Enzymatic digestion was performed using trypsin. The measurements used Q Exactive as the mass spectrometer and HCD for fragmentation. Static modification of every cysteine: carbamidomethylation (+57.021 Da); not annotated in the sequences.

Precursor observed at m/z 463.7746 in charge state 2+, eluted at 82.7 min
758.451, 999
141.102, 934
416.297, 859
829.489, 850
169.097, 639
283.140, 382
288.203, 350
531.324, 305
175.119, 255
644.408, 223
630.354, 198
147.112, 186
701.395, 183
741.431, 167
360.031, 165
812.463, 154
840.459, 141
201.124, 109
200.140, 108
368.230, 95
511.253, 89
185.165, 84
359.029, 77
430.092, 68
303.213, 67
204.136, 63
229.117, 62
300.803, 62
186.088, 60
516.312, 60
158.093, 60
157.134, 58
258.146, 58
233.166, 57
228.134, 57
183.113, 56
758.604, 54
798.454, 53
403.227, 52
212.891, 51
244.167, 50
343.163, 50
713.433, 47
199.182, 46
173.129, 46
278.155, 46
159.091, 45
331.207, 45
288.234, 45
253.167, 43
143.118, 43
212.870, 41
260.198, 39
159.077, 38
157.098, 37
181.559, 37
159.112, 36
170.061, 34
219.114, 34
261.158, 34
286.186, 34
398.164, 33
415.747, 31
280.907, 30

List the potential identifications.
{"PANLDLRK": "confident"}

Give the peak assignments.
- y6, 758.451
- a2, 141.102
- y3, 416.297
- y7, 829.489
- b2, 169.097
- b3, 283.140
- y4, 531.324
- y5, 644.408
- y1, 147.112
- y6-NH3, 741.431
- y7-NH3, 812.463
- int LD-CO, 201.124
- int NL-CO, 200.140
- b5, 511.253
- y2, 303.213
- int LD, 229.117
- int AN, 186.088
- int AN-CO, 158.093
- int NL, 228.134
- int NLD, 343.163
- y2-NH3, 286.186

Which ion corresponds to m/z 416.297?
m/z 416.297: y3, the last 3 residues (LRK), charge 1+.

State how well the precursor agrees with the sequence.
From the calculated m/z, 463.7745, an error of +0.1 ppm follows.